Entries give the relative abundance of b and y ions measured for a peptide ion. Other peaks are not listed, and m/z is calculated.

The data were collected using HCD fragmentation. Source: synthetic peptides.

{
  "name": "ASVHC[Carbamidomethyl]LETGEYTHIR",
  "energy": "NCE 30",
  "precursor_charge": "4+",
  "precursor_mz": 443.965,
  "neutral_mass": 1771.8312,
  "ms2": [[159.076, 44, "b2"], [175.119, 37, "y1"], [213.135, 19, "y3^2+"], [263.658, 16, "y4^2+"], [278.121, 1, "b5^2+"], [288.203, 33, "y2"], [345.190, 37, "y5^2+"], [395.204, 8, "b4"], [409.711, 10, "y6^2+"], [425.262, 66, "y3"], [438.222, 46, "y7^2+"], [488.746, 44, "y8^2+"], [505.905, 38, "y12^3+"], [526.310, 100, "y4"], [538.928, 7, "y13^3+"], [553.267, 5, "y9^2+"], [555.234, 16, "b5"], [567.939, 13, "y14^3+"], [609.809, 4, "y10^2+"], [668.318, 15, "b6"], [689.373, 99, "y5"], [689.825, 8, "y11^2+"], [758.354, 9, "y12^2+"], [797.361, 10, "b7"], [818.416, 25, "y6"], [875.437, 46, "y7"], [976.485, 17, "y8"], [1105.527, 12, "y9"]]
}

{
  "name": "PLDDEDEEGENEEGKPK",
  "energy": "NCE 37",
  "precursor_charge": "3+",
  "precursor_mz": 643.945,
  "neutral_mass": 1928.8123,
  "ms2": [[147.113, 15, "y1"], [211.144, 18, "b2"], [244.166, 100, "y2"], [326.171, 28, "b3"], [372.261, 9, "y3"], [401.209, 3, "y7^2+"], [429.282, 27, "y4"], [441.198, 34, "b4"], [465.730, 1, "y8^2+"], [494.241, 3, "y9^2+"], [558.325, 25, "y5"], [558.762, 2, "y10^2+"], [570.241, 24, "b5"], [623.283, 2, "y11^2+"], [685.268, 49, "b6"], [687.367, 13, "y6"], [745.318, 1, "y13^2+"], [801.410, 22, "y7"], [814.310, 19, "b7"], [860.345, 3, "y15^2+"], [930.453, 5, "y8"], [943.353, 5, "b8"], [987.474, 18, "y9"], [1000.374, 5, "b9"], [1116.517, 7, "y10"], [1245.559, 3, "y11"], [1360.586, 2, "y12"]]
}

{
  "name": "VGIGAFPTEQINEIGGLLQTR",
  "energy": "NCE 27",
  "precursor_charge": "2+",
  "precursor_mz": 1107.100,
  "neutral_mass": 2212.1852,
  "ms2": [[175.119, 5, "y1"], [276.167, 6, "y2"], [398.240, 10, "b5"], [404.225, 15, "y3"], [517.309, 37, "y4"], [545.308, 28, "b6"], [630.393, 2, "y5"], [687.415, 8, "y6"], [744.436, 37, "y7"], [834.949, 41, "y15^2+"], [857.520, 13, "y8"], [872.451, 4, "b9"], [908.484, 34, "y16^2+"], [972.513, 9, "y18^2+"], [986.563, 7, "y9"], [1000.510, 5, "b10"], [1029.055, 5, "y19^2+"], [1057.566, 3, "y20^2+"], [1100.606, 24, "y10"], [1113.594, 4, "b11"], [1213.690, 13, "y11"], [1341.749, 15, "y12"], [1356.679, 4, "b13"], [1469.763, 5, "b14"], [1470.791, 9, "y13"], [1571.839, 4, "y14"], [1668.891, 100, "y15"], [1696.891, 3, "b17"], [1815.960, 10, "y16"]]
}

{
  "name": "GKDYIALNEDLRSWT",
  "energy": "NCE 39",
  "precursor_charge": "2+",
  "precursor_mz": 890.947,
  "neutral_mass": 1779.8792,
  "ms2": [[120.066, 1, "y1"], [186.124, 51, "b2"], [301.151, 67, "b3"], [306.145, 3, "y2"], [464.214, 28, "b4"], [577.298, 4, "b5"], [648.335, 3, "b6"], [662.362, 100, "y5"], [777.389, 16, "y6"], [906.432, 9, "y7"], [1020.474, 25, "y8"], [1133.559, 27, "y9"], [1204.596, 58, "y10"], [1317.680, 20, "y11"], [1480.743, 7, "y12"]]
}

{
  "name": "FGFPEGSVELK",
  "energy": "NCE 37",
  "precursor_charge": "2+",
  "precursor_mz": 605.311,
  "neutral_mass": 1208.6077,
  "ms2": [[147.113, 20, "y1"], [205.097, 53, "b2"], [260.197, 36, "y2"], [352.166, 3, "b3"], [389.239, 16, "y3"], [429.732, 57, "y8^2+"], [488.308, 8, "y4"], [503.266, 1, "y9^2+"], [575.340, 7, "y5"], [632.361, 57, "y6"], [761.404, 46, "y7"], [858.457, 100, "y8"], [1005.525, 4, "y9"], [1062.547, 7, "y10"]]
}

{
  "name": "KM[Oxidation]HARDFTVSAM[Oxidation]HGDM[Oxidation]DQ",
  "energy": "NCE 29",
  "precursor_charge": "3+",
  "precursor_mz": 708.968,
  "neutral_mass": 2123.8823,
  "ms2": [[147.076, 100, "y1"], [262.103, 10, "y2"], [276.138, 4, "b2"], [378.185, 6, "b6^2+"], [409.139, 3, "y3"], [451.719, 4, "b7^2+"], [502.243, 11, "b8^2+"], [551.777, 12, "b9^2+"], [581.187, 3, "y5"], [595.293, 4, "b10^2+"], [630.811, 4, "b11^2+"], [718.246, 4, "y6"], [772.858, 3, "b13^2+"], [858.883, 5, "b15^2+"], [865.281, 2, "y7"], [925.383, 9, "y16^2+"], [932.400, 5, "b16^2+"], [936.319, 2, "y8"], [989.914, 6, "b17^2+"], [998.901, 4, "y17^2+"], [1023.351, 6, "y9"]]
}

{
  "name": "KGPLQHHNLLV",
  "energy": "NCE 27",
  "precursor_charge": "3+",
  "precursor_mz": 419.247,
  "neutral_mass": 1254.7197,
  "ms2": [[118.086, 16, "y1"], [186.124, 1, "b2"], [231.170, 6, "y2"], [396.261, 1, "b4"], [399.722, 8, "b7^2+"], [456.744, 100, "b8^2+"], [513.286, 74, "b9^2+"], [524.319, 1, "b5"], [569.828, 11, "b10^2+"], [661.378, 6, "b6"], [798.437, 2, "b7"], [912.480, 1, "b8"]]
}

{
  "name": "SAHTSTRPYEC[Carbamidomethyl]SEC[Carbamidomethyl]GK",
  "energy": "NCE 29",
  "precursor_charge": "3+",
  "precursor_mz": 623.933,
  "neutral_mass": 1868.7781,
  "ms2": [[147.113, 4, "y1"], [159.076, 2, "b2"], [204.134, 6, "y2"], [296.135, 20, "b3"], [364.165, 9, "y3"], [371.186, 3, "b7^2+"], [397.183, 6, "b4"], [484.215, 1, "b5"], [493.208, 1, "y4"], [501.244, 1, "b9^2+"], [580.240, 2, "y5"], [643.269, 1, "y10^2+"], [645.780, 2, "b11^2+"], [689.296, 1, "b12^2+"], [693.792, 6, "y11^2+"], [737.308, 40, "y12^2+"], [740.270, 3, "y6"], [753.818, 6, "b13^2+"], [787.832, 100, "y13^2+"], [833.833, 2, "b14^2+"], [856.362, 15, "y14^2+"], [862.344, 2, "b15^2+"], [869.313, 2, "y7"], [1032.376, 1, "y8"], [1129.429, 4, "y9"]]
}

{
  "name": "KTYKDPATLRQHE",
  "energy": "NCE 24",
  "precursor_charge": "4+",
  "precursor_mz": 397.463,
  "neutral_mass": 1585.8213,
  "ms2": [[148.060, 8, "y1"], [285.119, 1, "y2"], [317.838, 28, "y8^3+"], [318.671, 35, "b5^2+"], [356.181, 9, "y9^3+"], [392.209, 5, "y6^2+"], [393.213, 100, "b3"], [427.728, 9, "y7^2+"], [453.233, 6, "y11^3+"], [453.240, 6, "b8^2+"], [476.254, 86, "y8^2+"], [480.597, 2, "b12^3+"], [486.916, 23, "y12^3+"], [521.308, 3, "b4"], [533.767, 9, "y9^2+"], [597.815, 6, "y10^2+"], [636.335, 2, "b5"], [783.411, 3, "y6"], [854.448, 2, "y7"]]
}

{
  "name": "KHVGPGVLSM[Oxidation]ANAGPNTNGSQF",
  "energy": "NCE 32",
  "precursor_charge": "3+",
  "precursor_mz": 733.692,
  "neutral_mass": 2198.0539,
  "ms2": [[166.086, 100, "y1"], [266.161, 21, "b2"], [294.145, 38, "y2"], [338.200, 16, "b7^2+"], [365.230, 38, "b3"], [394.742, 20, "b8^2+"], [422.251, 16, "b4"], [438.198, 4, "y4"], [438.259, 15, "b9^2+"], [511.776, 22, "b10^2+"], [547.295, 35, "b11^2+"], [576.325, 8, "b6"], [604.316, 35, "b12^2+"], [639.835, 43, "b13^2+"], [668.346, 45, "b14^2+"], [675.394, 55, "b7"], [716.872, 11, "b15^2+"], [773.893, 56, "b16^2+"], [788.478, 40, "b8"], [824.417, 26, "b17^2+"], [875.510, 12, "b9"], [881.439, 19, "b18^2+"], [909.949, 21, "b19^2+"], [953.465, 16, "b20^2+"], [1017.495, 14, "b21^2+"], [1022.545, 9, "b10"], [1093.582, 12, "b11"], [1207.625, 15, "b12"], [1278.662, 19, "b13"], [1335.684, 21, "b14"]]
}

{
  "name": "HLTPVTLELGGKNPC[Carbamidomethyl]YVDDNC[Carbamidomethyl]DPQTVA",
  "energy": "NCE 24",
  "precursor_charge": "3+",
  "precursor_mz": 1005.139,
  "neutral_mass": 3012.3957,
  "ms2": [[189.123, 7, "y2"], [251.150, 20, "b2"], [290.171, 2, "y3"], [352.198, 20, "b3"], [381.729, 1, "b7^2+"], [446.250, 2, "b8^2+"], [502.792, 2, "b9^2+"], [515.282, 22, "y5"], [531.303, 2, "b10^2+"], [548.319, 7, "b5"], [559.814, 1, "b11^2+"], [623.861, 5, "b12^2+"], [630.309, 3, "y6"], [649.367, 3, "b6"], [680.883, 28, "b13^2+"], [729.409, 2, "b14^2+"], [762.451, 6, "b7"], [809.424, 13, "b15^2+"], [890.956, 17, "b16^2+"], [904.383, 1, "y8"], [940.490, 39, "b17^2+"], [976.909, 1, "y17^2+"], [998.004, 12, "b18^2+"], [1004.578, 15, "b9"], [1019.410, 1, "y9"], [1055.517, 10, "b19^2+"], [1061.599, 8, "b10"], [1061.962, 1, "y19^2+"], [1112.539, 8, "b20^2+"], [1118.620, 7, "b11"], [1134.437, 3, "y10"], [1192.554, 12, "b21^2+"], [1233.505, 3, "y11"], [1246.715, 3, "b12"], [1250.068, 100, "b22^2+"], [1298.594, 1, "b23^2+"], [1360.758, 3, "b13"], [1362.623, 8, "b24^2+"], [1413.147, 3, "b25^2+"], [1653.652, 4, "y14"]]
}